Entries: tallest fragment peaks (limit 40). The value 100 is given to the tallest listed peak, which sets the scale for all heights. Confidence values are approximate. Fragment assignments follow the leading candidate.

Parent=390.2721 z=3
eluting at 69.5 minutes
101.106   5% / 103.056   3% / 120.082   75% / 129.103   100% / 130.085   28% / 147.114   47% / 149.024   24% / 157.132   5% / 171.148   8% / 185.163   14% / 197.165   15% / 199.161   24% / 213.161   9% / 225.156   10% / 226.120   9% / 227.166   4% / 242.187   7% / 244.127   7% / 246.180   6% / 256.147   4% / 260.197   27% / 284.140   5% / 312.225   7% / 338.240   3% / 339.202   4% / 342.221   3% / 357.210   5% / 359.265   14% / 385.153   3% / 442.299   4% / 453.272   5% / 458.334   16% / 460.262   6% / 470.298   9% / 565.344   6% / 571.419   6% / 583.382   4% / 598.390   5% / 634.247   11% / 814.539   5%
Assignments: 101.11 = a1; 129.10 = y1-H2O; 130.09 = y1-NH3; 147.11 = y1; 242.19 = b2; 260.20 = y2; 338.24 = b3-NH3; 359.27 = y3; 453.27 = b4-NH3; 458.33 = y4; 470.30 = b4; 571.42 = y5; 598.39 = b5; 814.54 = y7
Proposed peptide: KLLDKLVVLK, probability 99%
Modifications: none
Bonds covered: 8 of 9

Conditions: The sample was obtained from Solanum tuberosum. The enzyme used for digestion was trypsin. Run on Q Exactive.